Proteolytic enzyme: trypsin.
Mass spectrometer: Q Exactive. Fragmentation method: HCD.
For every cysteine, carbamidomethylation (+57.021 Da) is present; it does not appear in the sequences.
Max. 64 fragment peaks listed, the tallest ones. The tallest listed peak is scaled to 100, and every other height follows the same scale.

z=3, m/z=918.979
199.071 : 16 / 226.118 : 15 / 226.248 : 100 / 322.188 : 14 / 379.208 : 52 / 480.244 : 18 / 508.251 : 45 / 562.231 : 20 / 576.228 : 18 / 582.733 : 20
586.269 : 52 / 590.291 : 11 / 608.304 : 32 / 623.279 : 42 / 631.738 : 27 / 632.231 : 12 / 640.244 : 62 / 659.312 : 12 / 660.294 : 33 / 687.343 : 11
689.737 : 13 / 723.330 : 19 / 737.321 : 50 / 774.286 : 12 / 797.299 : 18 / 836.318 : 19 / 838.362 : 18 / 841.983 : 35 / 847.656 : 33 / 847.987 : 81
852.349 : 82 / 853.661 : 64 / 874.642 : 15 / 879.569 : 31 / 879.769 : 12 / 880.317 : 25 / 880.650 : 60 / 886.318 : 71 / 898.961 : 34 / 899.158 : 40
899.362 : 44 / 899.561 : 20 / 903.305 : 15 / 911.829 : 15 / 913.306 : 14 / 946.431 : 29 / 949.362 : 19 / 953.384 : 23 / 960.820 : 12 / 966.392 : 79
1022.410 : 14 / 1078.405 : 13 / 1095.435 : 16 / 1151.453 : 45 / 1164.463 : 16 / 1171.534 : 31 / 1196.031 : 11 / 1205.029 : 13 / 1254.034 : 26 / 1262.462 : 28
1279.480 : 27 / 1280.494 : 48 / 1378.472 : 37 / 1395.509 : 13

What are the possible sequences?
KTSYQDDDS[+79.9663]EEDS[+79.9663]ENDNDEGFR
Estimated confidence: secure, 99%

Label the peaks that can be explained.
y2	322.188
y3	379.208
y4	508.251
y5	623.279
y6	737.321
y7	852.349
y8	966.392
y9	1095.435
b4	480.244
b5	608.304
b6	723.330
b7	838.362
b8	953.384
b11	1378.472
b11^2	689.737
y8-NH3	949.362
y9-NH3	1078.405
y10-H3PO4	1164.463
y10-H3PO4^2	582.733
y11-H3PO4	1279.480
y11-H3PO4^2	640.244
b5-H2O	590.291
b9-H3PO4	1022.410
b10-H3PO4	1151.453
b10-H3PO4^2	576.228
b11-H3PO4	1280.494
b12-H3PO4	1395.509
b15-H3PO4^2	903.305
b16-H3PO4^2	960.820
precursor-H3PO4^3	886.318
precursor-NH3^3	913.306

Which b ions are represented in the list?
b4, b5, b6, b7, b8 and b11.